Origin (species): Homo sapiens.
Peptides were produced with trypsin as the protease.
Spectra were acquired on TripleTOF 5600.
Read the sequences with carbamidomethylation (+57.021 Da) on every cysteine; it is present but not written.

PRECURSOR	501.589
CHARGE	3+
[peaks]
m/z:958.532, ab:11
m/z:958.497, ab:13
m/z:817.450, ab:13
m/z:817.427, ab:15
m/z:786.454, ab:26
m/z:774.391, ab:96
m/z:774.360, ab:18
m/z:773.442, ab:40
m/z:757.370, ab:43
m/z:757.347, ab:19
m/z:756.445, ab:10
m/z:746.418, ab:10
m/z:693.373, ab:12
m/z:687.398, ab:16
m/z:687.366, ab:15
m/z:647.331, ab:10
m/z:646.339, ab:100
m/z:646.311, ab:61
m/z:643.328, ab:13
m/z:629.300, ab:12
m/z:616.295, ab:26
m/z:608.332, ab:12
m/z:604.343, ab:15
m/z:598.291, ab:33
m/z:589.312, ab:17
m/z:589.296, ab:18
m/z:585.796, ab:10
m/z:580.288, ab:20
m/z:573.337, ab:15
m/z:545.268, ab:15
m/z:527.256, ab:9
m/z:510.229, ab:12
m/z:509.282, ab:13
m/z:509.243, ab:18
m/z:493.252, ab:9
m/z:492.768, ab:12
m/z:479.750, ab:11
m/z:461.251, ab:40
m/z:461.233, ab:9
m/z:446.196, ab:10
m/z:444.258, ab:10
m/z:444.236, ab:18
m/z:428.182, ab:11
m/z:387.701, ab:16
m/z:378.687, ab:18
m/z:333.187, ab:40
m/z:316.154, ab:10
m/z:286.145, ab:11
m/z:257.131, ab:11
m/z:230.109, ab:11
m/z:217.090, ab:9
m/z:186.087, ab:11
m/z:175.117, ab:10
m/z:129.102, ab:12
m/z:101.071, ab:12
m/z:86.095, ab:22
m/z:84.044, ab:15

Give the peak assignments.
ion	m/z
y1	175.117
y3	333.187
y4	461.251
y5	589.312
y6	646.339
y7	774.391
y7 2+	387.701
y8 2+	444.236
y9	958.497
y9 2+	479.750
b5	446.196
b7	616.295
y6-NH3	629.300
y7-NH3	757.347
y7-H2O 2+	378.687
b5-H2O	428.182
b6-H2O	527.256
b7-H2O	598.291
int(QG)	186.087
E-H2O immonium	84.044
L/I immonium	86.095
Q immonium	101.071

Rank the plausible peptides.
  ASTEGVAIQGQQGTR (high, 99%)

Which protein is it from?
Nuclear pore complex protein Nup205 (NUP205, Q92621), residues 70 to 84.

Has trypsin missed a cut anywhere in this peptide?
No missed sites.